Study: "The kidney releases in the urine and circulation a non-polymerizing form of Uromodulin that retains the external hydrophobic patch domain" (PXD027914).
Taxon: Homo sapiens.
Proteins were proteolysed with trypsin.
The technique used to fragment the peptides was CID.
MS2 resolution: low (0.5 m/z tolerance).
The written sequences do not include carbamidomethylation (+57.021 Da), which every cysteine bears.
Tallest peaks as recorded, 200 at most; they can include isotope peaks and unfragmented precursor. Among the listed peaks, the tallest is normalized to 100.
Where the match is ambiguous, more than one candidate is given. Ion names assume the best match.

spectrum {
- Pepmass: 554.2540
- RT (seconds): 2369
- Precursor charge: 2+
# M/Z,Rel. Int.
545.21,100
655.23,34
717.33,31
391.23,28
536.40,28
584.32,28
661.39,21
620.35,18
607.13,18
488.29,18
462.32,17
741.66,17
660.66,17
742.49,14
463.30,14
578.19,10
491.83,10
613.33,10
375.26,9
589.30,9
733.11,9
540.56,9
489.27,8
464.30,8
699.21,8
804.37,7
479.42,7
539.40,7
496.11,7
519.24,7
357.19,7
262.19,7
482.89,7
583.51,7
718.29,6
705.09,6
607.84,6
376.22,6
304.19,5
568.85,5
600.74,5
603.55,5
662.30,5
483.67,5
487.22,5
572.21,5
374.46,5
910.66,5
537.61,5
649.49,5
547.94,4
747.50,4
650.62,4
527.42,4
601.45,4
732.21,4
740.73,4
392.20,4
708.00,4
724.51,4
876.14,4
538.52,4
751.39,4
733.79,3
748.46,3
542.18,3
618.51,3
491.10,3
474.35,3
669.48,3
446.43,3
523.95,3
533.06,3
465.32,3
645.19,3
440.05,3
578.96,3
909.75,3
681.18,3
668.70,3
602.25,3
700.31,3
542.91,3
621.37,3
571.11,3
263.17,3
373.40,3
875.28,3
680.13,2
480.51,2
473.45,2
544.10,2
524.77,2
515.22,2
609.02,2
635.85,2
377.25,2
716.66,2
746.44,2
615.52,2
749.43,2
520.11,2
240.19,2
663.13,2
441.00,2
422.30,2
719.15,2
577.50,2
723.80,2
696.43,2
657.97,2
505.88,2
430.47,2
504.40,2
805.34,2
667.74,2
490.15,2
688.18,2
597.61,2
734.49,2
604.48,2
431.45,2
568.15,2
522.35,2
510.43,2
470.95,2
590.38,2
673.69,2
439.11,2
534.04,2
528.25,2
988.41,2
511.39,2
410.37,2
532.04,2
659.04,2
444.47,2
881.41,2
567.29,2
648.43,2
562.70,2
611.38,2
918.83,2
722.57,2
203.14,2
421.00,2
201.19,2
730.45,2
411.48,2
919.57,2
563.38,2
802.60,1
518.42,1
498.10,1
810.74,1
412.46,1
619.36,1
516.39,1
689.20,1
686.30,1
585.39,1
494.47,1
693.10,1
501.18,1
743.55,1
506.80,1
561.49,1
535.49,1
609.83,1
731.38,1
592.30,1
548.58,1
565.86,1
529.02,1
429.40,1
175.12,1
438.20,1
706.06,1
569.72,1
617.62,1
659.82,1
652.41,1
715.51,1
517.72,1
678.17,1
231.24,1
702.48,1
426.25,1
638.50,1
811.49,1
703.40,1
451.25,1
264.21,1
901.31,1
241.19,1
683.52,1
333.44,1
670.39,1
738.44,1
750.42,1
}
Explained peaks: y3 = 304.19, y4 = 391.23, y5 = 519.24, y6 = 620.35, y7 = 751.39, b3 = 357.19, b4 = 488.29, b5 = 589.30, b6 = 717.33, b7 = 804.37, prec-H2O²⁺ = 545.21, y4+i = 392.20, y5+i = 520.11, b5+i = 590.38, y6+i = 621.37, b6+i = 718.29, b7+i = 805.34
Assignment: DIQMTQSPST (prob. 99%)
Chemical formula: C44H74N12O19S; Error: +1.9 ppm; Cleavages seen: 5 of 9; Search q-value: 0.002; Observed mass: 1106.493 Da